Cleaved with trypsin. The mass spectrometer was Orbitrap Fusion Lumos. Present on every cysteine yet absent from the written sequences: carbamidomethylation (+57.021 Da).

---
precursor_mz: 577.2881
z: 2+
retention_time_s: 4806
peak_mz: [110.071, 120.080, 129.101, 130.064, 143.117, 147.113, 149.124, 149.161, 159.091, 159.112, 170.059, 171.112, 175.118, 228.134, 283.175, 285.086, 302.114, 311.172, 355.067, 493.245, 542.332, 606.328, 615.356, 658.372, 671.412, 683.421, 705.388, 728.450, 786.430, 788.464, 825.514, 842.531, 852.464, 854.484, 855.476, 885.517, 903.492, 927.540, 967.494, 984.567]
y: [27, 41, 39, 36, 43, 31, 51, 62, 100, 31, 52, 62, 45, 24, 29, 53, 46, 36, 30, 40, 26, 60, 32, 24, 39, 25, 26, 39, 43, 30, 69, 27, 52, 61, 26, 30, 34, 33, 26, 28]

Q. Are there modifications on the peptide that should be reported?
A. Yes, it has oxidation on M6.

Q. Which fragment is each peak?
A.
ion	m/z
y1 +K	147.11
y4 +M(ox)QA	493.25
y5 +I	606.33
y7 +FV	852.46
y8 +D	967.49
b2 +WD	302.11
y1-H2O	129.10
y5-CH4SO	542.33
y7-CH4SO	788.46
y8-CH4SO	903.49
imm(F)	120.08
imm(W)	159.09

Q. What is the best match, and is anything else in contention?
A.
1) WDFVIM(ox)QAK - 0.99

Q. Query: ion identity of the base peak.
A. Assignment for m/z 159.091: imm(W), i.e. the immonium ion of tryptophan.

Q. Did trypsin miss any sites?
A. None were missed.